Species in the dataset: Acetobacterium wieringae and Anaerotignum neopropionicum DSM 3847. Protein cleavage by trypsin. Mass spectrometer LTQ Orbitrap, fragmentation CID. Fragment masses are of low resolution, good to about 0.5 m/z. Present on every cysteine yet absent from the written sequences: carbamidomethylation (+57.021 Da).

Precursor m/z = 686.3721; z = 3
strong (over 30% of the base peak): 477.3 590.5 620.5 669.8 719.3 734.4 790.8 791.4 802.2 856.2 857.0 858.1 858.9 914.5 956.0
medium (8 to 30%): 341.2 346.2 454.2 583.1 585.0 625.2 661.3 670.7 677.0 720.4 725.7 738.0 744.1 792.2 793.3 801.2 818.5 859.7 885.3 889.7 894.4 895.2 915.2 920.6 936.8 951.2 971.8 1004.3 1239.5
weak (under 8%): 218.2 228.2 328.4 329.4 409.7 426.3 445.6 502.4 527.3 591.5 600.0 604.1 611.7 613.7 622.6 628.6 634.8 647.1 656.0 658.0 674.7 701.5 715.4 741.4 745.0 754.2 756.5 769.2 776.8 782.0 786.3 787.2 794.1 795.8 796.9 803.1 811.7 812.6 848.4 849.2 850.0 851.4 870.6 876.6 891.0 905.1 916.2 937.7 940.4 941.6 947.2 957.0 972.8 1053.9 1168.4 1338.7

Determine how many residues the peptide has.
19 residues long.

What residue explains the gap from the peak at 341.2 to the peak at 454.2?
Delta = 113.0; match: leucine or isoleucine (L/I) (residue mass 113.1).

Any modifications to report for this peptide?
No modifications to list.

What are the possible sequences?
1) GVIAIEDNKLDAVELMQAK: 0.99

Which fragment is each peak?
- 790.8: b15^2+
- 734.4: b14^2+
- 719.3: y6
- 669.8: b13^2+
- 856.2: b16^2+
- 477.3: y4
- 956.0: b18^2+
- 620.5: b12^2+
- 802.2: y14^2+
- 858.9: y15^2+
- 590.5: y5
- 920.6: b17^2+
- 346.2: y3
- 818.5: y7
- 894.4: y16^2+
- 1239.5: b12
- 720.4: y6 iso1
- 585.0: b11^2+
- 454.2: b5
- 341.2: b4
- 1004.3: y9
- 583.1: b6
- 951.2: y17^2+
- 889.7: y8
- 738.0: y13^2+
- 940.4: b9
- 527.3: b10^2+
- 1338.7: b13
- 812.6: b8
- 591.5: y5 iso1
- 941.6: b9 iso1
- 218.2: y2

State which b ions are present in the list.
b4, b5, b6, b8, b9, b10, b11, b12, b13, b14, b15, b16, b17 and b18.

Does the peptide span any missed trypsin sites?
After K9; 1 in total.